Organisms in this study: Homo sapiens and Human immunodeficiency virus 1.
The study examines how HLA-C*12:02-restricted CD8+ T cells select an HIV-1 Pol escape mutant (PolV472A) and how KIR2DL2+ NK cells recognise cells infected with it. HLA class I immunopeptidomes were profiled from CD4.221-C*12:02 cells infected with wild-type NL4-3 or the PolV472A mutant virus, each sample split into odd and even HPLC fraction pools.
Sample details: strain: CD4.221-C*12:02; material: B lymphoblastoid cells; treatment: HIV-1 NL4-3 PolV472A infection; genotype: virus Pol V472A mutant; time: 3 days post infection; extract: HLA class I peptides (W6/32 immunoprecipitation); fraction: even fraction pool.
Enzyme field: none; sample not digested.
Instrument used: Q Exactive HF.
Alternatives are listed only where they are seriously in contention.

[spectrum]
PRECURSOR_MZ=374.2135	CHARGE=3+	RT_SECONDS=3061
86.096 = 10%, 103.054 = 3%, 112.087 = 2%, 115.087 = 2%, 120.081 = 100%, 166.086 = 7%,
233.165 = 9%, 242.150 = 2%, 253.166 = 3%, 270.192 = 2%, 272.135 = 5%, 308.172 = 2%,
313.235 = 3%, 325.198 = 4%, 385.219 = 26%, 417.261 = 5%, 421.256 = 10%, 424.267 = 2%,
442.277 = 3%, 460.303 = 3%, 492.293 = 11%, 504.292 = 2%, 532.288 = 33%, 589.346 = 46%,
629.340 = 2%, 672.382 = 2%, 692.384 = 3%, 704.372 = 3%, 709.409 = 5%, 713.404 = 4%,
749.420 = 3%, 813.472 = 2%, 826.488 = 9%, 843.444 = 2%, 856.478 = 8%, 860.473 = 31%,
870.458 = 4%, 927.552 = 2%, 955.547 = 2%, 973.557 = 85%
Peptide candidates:
1. FLRDPARVF, probability 0.99
Chemical formula: C53H81N15O12 | Theoretical neutral mass: 1119.6189 Da | Precursor error: -0.2 ppm | Cleavages seen: 8 of 8 | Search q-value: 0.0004 | Protein match: tRNA N(3)-cytidine methyltransferase METTL2A (METTL2A, Q96IZ6) | Location: 24-32 | Protein's organism: Homo sapiens | Measured neutral mass: 1119.619 Da
Assignments: imm(L/I) 86.10; imm(R-NH3) 112.09; imm(F) 120.08; y1 166.09; a2 233.17; internal-LR 270.19; internal-RD 272.14; internal-PAR 325.20; internal-LRD 385.22; b3 417.26; y3 421.26; internal-PARV 424.27; y4 492.29; a4 504.29; b4 532.29; y5 589.35; b5 629.34; y6 704.37; y7-NH3 843.44; b7 856.48; y7 860.47; a8 927.55; b8 955.55; y8 973.56